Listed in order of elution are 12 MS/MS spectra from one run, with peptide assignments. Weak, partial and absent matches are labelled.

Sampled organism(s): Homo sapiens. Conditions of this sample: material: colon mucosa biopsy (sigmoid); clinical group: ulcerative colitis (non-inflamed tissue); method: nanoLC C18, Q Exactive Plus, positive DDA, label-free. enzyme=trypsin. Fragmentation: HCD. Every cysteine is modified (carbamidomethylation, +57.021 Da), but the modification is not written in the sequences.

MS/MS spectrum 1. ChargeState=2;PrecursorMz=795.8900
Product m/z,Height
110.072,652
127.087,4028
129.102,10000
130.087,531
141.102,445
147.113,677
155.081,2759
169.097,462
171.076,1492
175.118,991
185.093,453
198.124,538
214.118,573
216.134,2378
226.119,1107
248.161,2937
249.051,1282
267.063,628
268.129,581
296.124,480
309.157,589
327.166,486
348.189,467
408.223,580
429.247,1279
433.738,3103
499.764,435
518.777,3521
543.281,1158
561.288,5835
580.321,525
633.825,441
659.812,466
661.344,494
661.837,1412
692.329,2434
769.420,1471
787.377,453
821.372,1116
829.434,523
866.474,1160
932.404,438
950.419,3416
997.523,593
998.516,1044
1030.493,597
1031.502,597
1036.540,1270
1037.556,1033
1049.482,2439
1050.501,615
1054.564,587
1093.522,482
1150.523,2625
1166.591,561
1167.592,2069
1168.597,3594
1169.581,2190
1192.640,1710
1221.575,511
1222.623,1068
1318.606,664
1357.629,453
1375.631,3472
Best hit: SKGPATVEEMPSETK
Match confidence: 0.99
Other contenders: none found
Calculated monoisotopic mass: 1589.7607 Da
Matched intensity: 49%
Assigned peaks:
* 147.113 = y1
* 248.161 = y2
* 561.288 = y5
* 692.329 = y6
* 821.372 = y7
* 950.419 = y8
* 1049.482 = y9
* 1150.523 = y10
* 1221.575 = y11
* 1318.606 = y12
* 659.812 = y12^2
* 1375.631 = y13
* 216.134 = b2
* 1030.493 = b10
* 129.102 = y1-18
* 130.087 = y1-17
* 543.281 = y5-18
* 932.404 = y8-18
* 1357.629 = y13-18
* 198.124 = b2-18
* 787.377 = precursor-17^2
* 226.119 = internal GPA
* 327.166 = internal GPAT
* 1031.502 = b10 iso1

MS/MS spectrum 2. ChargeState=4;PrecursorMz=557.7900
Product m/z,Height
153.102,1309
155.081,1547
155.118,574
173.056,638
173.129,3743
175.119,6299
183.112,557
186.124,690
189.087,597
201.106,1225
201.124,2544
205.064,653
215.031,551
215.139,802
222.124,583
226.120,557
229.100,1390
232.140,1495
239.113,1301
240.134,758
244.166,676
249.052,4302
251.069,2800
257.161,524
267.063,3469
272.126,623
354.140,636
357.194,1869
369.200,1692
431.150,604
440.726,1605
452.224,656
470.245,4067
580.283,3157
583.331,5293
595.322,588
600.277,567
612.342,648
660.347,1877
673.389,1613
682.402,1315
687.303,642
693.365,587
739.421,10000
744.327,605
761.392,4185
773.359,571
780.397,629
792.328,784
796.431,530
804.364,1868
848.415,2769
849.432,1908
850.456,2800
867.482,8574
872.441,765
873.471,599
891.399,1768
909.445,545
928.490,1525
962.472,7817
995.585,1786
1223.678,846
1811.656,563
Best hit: ISGGNDKQGFPMKQGVLTHGR with an M+1 precursor
Match confidence: 0.65
Other contenders: ISGGN(deam)DKQGFPMKQGVLTHGR, 0.15; ISGGNDKQ(deam)GFPMKQGVLTHGR, 0.10
Assigned peaks (first sequence):
* 175.119 = y1
* 232.140 = y2
* 369.200 = y3
* 470.245 = y4
* 583.331 = y5
* 682.402 = y6
* 739.421 = y7
* 867.482 = y8
* 995.585 = y9
* 1223.678 = y11
* 612.342 = y11^2
* 201.124 = b2
* 850.456 = y8-17
* 183.112 = b2-18
* 240.134 = b3-18
* 173.129 = a2
* 201.106 = internal PM-28
* 215.139 = internal LT
* 229.100 = internal PM
* 239.113 = internal TH
* 257.161 = internal KQ
* 357.194 = internal PMK

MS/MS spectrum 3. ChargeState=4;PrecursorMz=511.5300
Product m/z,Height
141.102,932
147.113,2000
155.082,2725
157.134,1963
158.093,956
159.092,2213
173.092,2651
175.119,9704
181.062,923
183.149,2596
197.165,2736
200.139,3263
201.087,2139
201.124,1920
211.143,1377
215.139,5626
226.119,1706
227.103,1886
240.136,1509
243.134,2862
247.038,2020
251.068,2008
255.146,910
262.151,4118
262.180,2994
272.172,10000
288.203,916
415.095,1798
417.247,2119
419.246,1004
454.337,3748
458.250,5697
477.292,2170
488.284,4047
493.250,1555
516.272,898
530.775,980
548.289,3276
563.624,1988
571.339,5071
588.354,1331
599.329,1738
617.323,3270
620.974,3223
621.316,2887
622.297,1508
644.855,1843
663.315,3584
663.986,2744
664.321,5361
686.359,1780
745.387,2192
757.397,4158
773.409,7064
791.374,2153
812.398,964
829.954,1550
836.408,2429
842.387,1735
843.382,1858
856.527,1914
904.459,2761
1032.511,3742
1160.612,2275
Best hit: LEAALGEAKKQLQDEMLR
Match confidence: 0.99
Other contenders: none found
Calculated monoisotopic mass: 2042.0830 Da
Matched intensity: 28%
Assigned peaks:
* 175.119 = y1
* 288.203 = y2
* 419.246 = y3
* 548.289 = y4
* 663.315 = y5
* 791.374 = y6
* 904.459 = y7
* 1032.511 = y8
* 1160.612 = y9
* 644.855 = y10^2
* 773.409 = y13^2
* 829.954 = y14^2
* 243.134 = b2
* 158.093 = y1-17
* 215.139 = a2

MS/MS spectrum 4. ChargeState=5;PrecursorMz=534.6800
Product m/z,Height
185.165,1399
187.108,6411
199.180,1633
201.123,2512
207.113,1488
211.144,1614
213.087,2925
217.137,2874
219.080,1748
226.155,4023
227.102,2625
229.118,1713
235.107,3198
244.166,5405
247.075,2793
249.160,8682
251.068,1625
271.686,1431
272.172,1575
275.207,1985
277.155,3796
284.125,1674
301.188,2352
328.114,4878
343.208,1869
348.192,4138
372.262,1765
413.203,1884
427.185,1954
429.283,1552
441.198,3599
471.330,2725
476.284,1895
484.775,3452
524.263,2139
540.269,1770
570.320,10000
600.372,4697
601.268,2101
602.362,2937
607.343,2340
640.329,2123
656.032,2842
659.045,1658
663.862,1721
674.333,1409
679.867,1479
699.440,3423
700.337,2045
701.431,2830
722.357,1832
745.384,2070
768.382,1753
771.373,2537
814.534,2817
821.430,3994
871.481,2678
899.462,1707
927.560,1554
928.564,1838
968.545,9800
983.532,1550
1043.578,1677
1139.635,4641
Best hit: GDMDVSVPKVEGEMKVPDVDIKGPK
Match confidence: 0.90
Other contenders: none found
Calculated monoisotopic mass: 2668.3452 Da
Matched intensity: 22%
Assigned peaks:
* 244.166 = y2
* 301.188 = y3
* 429.283 = y4
* 271.686 = y5^2
* 871.481 = y8
* 968.545 = y9
* 484.775 = y9^2
* 821.430 = y15^2
* 983.532 = y18^2
* 656.032 = y18^3
* 226.155 = y2-18

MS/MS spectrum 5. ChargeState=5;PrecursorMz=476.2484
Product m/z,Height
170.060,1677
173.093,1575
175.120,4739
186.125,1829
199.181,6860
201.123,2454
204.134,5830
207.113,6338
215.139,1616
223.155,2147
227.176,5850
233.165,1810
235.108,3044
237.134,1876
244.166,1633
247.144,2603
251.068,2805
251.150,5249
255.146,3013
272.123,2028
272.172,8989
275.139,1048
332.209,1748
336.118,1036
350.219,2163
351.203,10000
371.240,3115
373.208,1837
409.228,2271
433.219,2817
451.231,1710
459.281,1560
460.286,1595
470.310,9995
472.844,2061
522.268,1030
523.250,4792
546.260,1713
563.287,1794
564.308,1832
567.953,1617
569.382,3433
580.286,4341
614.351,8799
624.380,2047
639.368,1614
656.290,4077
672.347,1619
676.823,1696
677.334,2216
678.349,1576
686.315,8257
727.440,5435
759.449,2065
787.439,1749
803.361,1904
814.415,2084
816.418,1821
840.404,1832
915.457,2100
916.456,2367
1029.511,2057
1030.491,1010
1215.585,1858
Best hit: KYAAELHLVHWNTKYGDFGK
Match confidence: 0.99
Other contenders: none found
Calculated monoisotopic mass: 2376.2015 Da
Matched intensity: 31%
Assigned peaks:
* 204.134 = y2
* 351.203 = y3
* 523.250 = y5
* 686.315 = y6
* 814.415 = y7
* 915.457 = y8
* 1029.511 = y9
* 1215.585 = y10
* 676.823 = y11^2
* 522.268 = y13^3
* 567.953 = y14^3
* 672.347 = y17^3
* 563.287 = b5
* 186.125 = y2-18
* 275.139 = b2-17
* 546.260 = b5-17
* 472.844 = precursor-17^5
* 272.123 = internal AAE
* 336.118 = internal YGD
* 350.219 = internal HLV
* 451.231 = internal AELH
* 916.456 = y8 iso1

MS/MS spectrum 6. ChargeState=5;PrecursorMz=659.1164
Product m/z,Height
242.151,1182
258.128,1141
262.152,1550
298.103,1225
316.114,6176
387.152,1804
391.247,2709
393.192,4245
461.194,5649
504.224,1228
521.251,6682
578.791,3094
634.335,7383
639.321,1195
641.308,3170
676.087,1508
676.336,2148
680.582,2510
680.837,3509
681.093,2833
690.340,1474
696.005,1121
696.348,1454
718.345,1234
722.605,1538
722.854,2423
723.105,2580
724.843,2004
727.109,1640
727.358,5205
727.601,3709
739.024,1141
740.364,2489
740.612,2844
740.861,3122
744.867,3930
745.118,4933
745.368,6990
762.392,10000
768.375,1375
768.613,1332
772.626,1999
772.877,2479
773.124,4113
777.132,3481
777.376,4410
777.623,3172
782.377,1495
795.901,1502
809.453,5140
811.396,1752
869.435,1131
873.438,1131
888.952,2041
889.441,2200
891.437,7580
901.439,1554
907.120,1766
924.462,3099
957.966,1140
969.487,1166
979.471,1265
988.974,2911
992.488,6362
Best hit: DAEAWFTSRTEELNREVAGHTEQLQMSR
Match confidence: 0.90
Other contenders: none found
Calculated monoisotopic mass: 3290.5375 Da
Matched intensity: 34%
Assigned peaks:
* 262.152 = y2
* 393.192 = y3
* 521.251 = y4
* 634.335 = y5
* 762.392 = y6
* 891.437 = y7
* 992.488 = y8
* 907.120 = y23^3
* 316.114 = b3
* 387.152 = b4
* 504.224 = y4-17
* 745.368 = y6-17
* 869.435 = y15-18^2
* 298.103 = b3-18

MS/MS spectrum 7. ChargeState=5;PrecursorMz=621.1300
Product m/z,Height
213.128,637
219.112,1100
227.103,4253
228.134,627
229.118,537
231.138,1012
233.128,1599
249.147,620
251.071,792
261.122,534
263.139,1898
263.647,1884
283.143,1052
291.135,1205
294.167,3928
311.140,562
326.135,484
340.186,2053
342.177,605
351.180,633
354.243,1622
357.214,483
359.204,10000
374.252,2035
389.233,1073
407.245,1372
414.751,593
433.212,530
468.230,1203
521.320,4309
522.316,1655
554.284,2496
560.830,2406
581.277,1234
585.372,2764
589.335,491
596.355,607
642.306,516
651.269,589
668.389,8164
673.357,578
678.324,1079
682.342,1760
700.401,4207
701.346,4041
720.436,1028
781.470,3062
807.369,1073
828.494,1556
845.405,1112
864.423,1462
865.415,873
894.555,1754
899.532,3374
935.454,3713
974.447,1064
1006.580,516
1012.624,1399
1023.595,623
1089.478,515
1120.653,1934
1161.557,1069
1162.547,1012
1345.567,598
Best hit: EVDLKDYEDQQKQLEQVIAKDLLPSR with an M+1 precursor
Match confidence: 0.85
Other contenders: none found
Calculated monoisotopic mass: 3099.6088 Da
Matched intensity: 28%
Assigned peaks:
* 359.204 = y3
* 585.372 = y5
* 700.401 = y6
* 828.494 = y7
* 414.751 = y7^2
* 899.532 = y8
* 1012.624 = y9
* 229.118 = b2
* 342.177 = y3-17
* 228.134 = y4-17^2
* 326.135 = b3-18
* 682.342 = b6-18
* 845.405 = b7-18
* 974.447 = b8-18
* 1089.478 = b9-18
* 357.214 = internal DLK

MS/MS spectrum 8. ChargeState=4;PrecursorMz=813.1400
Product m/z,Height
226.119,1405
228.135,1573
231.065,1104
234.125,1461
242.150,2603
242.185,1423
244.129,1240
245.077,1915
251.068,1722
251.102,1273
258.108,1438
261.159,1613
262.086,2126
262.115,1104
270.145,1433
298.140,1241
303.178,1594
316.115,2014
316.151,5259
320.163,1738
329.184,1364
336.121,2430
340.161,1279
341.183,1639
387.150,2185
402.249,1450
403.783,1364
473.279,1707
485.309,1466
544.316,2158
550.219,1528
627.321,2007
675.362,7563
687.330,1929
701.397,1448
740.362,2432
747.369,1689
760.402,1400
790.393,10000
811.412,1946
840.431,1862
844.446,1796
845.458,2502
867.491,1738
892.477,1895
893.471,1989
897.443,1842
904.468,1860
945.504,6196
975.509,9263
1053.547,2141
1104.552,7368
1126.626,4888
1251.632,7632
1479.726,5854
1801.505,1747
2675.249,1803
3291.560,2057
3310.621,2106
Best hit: AAEDYGVIKTDMFQTVDLFEGKDMAAVQR with an M+1 precursor
Match confidence: 0.55
Other contenders: AAEDYGVIKTDMFQ(deam)TVDLFEGKDMAAVQR, 0.35
Either deamidation, or the instrument picked a heavier isotope.
Assigned peaks (first sequence):
* 303.178 = y2
* 402.249 = y3
* 473.279 = y4
* 544.316 = y5
* 675.362 = y6
* 790.393 = y7
* 975.509 = y9
* 1104.552 = y10
* 1251.632 = y11
* 1479.726 = y13
* 740.362 = y13^2
* 840.431 = y15^2
* 904.468 = y16^2
* 387.150 = b4
* 550.219 = b5
* 244.129 = a3
* 228.135 = internal VQ
* 242.150 = internal AAV
* 245.077 = internal ED
* 261.159 = internal LF
* 298.140 = internal TVD-18
* 316.115 = internal AED
* 316.151 = internal TVD
* 320.163 = internal YGV
* 329.184 = internal QTV
* 336.121 = internal DYG

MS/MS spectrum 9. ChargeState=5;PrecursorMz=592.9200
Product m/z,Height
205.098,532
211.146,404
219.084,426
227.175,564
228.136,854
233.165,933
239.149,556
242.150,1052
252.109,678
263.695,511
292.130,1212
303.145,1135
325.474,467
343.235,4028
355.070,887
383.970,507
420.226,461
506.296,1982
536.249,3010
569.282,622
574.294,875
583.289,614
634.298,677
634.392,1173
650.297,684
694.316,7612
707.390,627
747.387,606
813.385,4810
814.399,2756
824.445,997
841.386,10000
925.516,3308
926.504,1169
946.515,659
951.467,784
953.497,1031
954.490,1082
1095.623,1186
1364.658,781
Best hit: YRTDTGFLQTLGHNLFGIYQKYPVK with an M+1 precursor
Match confidence: 0.85
Other contenders: none found
Calculated monoisotopic mass: 2958.5392 Da
Matched intensity: 62%
Assigned peaks:
* 343.235 = y3
* 506.296 = y4
* 634.392 = y5
* 925.516 = y7
* 1095.623 = y9
* 536.249 = b4
* 694.316 = b6
* 841.386 = b7
* 303.145 = b2-17
* 583.289 = b10-18^2
* 205.098 = internal GF
* 228.136 = internal NL
* 242.150 = internal LQ
* 252.109 = internal HN
* 292.130 = internal YQ
* 420.226 = internal YQK

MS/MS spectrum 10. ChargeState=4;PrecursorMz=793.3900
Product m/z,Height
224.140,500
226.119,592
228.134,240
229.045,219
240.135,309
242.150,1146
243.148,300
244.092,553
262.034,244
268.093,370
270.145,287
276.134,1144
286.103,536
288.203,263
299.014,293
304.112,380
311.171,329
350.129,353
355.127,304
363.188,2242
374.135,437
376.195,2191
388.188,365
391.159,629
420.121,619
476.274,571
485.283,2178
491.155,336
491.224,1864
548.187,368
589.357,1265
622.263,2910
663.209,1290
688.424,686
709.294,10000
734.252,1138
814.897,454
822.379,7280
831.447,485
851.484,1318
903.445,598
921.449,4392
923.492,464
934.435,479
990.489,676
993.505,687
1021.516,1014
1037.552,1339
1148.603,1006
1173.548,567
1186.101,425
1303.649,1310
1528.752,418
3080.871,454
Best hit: QLYEEEIRELQSQISDTSVVLSMDNSR with an M+1 precursor
Match confidence: 0.90
Other contenders: none found
Calculated monoisotopic mass: 3168.5245 Da
Matched intensity: 58%
Assigned peaks:
* 376.195 = y3
* 491.224 = y4
* 622.263 = y5
* 709.294 = y6
* 822.379 = y7
* 921.449 = y8
* 990.489 = y18^2
* 242.150 = b2
* 1303.649 = b10
* 903.445 = y8-18
* 224.140 = b2-18
* 388.188 = b3-17
* 1173.548 = b9-17
* 814.897 = b13-18^2
* 286.103 = internal SDT-18
* 304.112 = internal SDT

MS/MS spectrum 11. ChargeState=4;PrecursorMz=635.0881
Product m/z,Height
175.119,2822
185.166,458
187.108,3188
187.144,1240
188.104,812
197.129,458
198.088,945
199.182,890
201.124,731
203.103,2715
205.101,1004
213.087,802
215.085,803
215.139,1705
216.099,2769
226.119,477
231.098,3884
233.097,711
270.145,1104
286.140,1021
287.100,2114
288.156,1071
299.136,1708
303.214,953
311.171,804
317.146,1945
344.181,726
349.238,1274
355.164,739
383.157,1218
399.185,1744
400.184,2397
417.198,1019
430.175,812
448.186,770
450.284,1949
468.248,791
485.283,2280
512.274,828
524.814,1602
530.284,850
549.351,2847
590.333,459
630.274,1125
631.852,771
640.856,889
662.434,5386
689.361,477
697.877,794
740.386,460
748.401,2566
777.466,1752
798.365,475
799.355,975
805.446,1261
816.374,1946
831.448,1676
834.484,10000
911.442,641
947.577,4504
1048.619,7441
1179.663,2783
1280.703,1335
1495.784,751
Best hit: SVTELNGDIITNTMTLGDIVFKR
Match confidence: 0.99
Other contenders: none found
Calculated monoisotopic mass: 2536.3207 Da
Matched intensity: 87%
Assigned peaks:
* 175.119 = y1
* 303.214 = y2
* 450.284 = y3
* 549.351 = y4
* 662.434 = y5
* 777.466 = y6
* 834.484 = y7
* 947.577 = y8
* 1048.619 = y9
* 524.814 = y9^2
* 1179.663 = y10
* 590.333 = y10^2
* 1280.703 = y11
* 640.856 = y11^2
* 697.877 = y12^2
* 1495.784 = y13
* 748.401 = y13^2
* 187.108 = b2
* 288.156 = b3
* 417.198 = b4
* 530.284 = b5
* 816.374 = b8
* 631.852 = y11-18^2
* 689.361 = y12-17^2
* 270.145 = b3-18
* 399.185 = b4-18
* 512.274 = b5-18
* 798.365 = b8-18
* 799.355 = b8-17
* 911.442 = b9-18
* 187.144 = internal IT-28
* 188.104 = internal TN-28
* 197.129 = internal IT-18
* 198.088 = internal TN-18
* 201.124 = internal VT
* 203.103 = internal TE-28
* 205.101 = internal TM-28
* 213.087 = internal TE-18
* 215.085 = internal TM-18
* 215.139 = internal IT
* 216.099 = internal TN
* 231.098 = internal TE
* 233.097 = internal TM
* 286.140 = internal GDI
* 287.100 = internal NGD
* 299.136 = internal TNT-18
* 317.146 = internal TNT
* 344.181 = internal TEL
* 400.184 = internal LNGD
* 448.186 = internal TNTM

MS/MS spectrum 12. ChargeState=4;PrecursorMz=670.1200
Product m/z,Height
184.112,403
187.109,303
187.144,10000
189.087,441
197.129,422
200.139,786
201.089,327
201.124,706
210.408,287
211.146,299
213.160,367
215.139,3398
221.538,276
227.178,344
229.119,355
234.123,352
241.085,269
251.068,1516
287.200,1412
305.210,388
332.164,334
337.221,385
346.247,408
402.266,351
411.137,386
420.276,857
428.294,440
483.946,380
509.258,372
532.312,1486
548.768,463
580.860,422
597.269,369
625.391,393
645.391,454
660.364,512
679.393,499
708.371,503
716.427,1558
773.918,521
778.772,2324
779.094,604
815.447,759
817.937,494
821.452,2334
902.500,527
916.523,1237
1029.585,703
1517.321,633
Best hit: TLEGELHDLRGQ(deam)VAKLEAALGEAKK
Match confidence: 0.60
Other contenders: TLEGELHDLRGQVAKLEAALGEAKK with an M+1 precursor, 0.25
Either deamidation, or the instrument picked a heavier isotope.
Assigned peaks (first sequence):
* 346.247 = y3
* 532.312 = y5
* 645.391 = y6
* 716.427 = y7
* 916.523 = y9
* 1029.585 = y10
* 778.772 = y22^3
* 215.139 = b2
* 197.129 = b2-18
* 187.144 = a2
* 200.139 = internal AK
* 201.089 = internal EA
* 201.124 = internal DL-28
* 229.119 = internal DL